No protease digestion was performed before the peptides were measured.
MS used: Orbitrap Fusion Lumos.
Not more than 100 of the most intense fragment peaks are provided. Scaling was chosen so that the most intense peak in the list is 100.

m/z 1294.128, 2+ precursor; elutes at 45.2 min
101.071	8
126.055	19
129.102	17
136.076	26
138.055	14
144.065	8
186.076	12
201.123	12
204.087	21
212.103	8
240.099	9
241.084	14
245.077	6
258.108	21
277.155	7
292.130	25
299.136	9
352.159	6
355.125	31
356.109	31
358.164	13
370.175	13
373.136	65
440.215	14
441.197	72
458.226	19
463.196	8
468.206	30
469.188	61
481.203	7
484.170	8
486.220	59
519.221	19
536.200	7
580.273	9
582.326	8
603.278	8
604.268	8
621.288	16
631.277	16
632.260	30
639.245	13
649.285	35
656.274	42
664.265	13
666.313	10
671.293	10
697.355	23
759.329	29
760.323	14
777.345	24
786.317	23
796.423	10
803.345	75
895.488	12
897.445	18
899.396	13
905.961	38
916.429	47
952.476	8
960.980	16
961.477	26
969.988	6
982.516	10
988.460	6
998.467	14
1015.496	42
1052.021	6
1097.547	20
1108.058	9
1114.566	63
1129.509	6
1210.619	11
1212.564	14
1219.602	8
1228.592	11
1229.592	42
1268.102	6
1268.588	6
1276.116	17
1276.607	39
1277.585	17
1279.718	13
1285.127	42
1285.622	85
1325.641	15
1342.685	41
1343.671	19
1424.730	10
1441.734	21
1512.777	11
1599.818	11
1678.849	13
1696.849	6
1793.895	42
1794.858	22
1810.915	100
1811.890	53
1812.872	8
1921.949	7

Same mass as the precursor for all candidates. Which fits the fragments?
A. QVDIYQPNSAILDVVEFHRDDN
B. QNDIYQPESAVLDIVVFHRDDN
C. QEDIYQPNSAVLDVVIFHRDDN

QEDIYQPNSAVLDVVIFHRDDN, choice C. Matches (b and y ions) = 5 for A, 9 for B and 20 for C.

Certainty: 99%
Fragment ions: 519.221: y4+; 656.274: y5+; 803.345: y6+; 916.429: y7+; 1015.496: y8+; 1114.566: y9+; 1229.592: y10+; 1342.685: y11+; 1441.734: y12+; 1512.777: y13+; 1599.818: y14+; 1810.915: y16+; 905.961: y16++; 969.988: y17++; 1108.058: y19++; 258.108: b2+; 373.136: b3+; 486.220: b4+; 649.285: b5+; 777.345: b6+; 639.245: y5-NH3+; 786.317: y6-NH3+; 899.396: y7-NH3+; 998.467: y8-NH3+; 1097.547: y9-NH3+; 1212.564: y10-NH3+; 1325.641: y11-NH3+; 1424.730: y12-NH3+; 1696.849: y15-NH3+; 1793.895: y16-NH3+; 897.445: y16-NH3++; 1921.949: y17-NH3+; 960.980: y17-H2O++; 961.477: y17-NH3++; 240.099: b2-H2O+; 241.084: b2-NH3+; 355.125: b3-H2O+; 356.109: b3-NH3+; 468.206: b4-H2O+; 469.188: b4-NH3+; 631.277: b5-H2O+; 632.260: b5-NH3+; 759.329: b6-H2O+; 760.323: b6-NH3+; 101.071: a1+; 458.226: a4+; 621.288: a5+; 1285.127: precursor-H2O++; 1285.622: precursor-NH3++; 212.103: internal PN; 245.077: internal ED; 277.155: internal IY; 292.130: internal YQ; 299.136: internal PNS; 358.164: internal EDI; 370.175: internal PNSA; 582.326: internal PNSAVL; 136.076: imm. Y